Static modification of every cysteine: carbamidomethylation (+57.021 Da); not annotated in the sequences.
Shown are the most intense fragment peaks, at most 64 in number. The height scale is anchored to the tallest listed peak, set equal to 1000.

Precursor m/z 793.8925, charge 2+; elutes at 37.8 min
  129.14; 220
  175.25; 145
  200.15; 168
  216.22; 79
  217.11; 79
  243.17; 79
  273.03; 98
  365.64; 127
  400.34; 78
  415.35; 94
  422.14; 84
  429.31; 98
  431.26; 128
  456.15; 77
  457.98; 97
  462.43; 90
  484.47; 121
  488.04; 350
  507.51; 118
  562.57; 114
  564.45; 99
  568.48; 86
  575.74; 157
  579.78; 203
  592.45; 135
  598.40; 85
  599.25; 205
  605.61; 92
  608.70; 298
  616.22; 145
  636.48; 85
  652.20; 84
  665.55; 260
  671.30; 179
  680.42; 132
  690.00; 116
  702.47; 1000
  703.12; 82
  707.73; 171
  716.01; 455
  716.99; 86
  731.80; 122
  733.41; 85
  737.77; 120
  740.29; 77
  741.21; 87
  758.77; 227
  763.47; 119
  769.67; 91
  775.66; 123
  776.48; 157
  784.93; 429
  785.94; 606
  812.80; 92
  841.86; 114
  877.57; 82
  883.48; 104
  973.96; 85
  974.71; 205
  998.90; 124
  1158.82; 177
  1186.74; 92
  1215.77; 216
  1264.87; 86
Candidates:
1. GVTNGPSPEWMQKR (99%)
Modifications: none | Formula: C68H107N21O21S | Precursor mass error: +2.1 ppm | Share of listed intensity explained: 31% | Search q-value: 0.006 | Neutral mass: 1585.770 Da
Peaks accounted for: 716.01 is y12++, 784.93 is p-H2O++, 488.04 is y7++, 608.70 is y10++, 665.55 is y11++, 129.14 is a2, 1215.77 is y10, 974.71 is y7, 1158.82 is y9, 175.25 is y1, 431.26 is y3, 562.57 is y4, 429.31 is b5, 877.57 is y6

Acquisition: The biological material was derived from Methylorubrum extorquens PA1. Experimental condition: strain: PA1; material: bacterial cells. Digestion protease: trypsin. For these measurements the instrument was Orbitrap Fusion and fragmentation was done by HCD. Fragment m/z values are accurate only to about 0.5.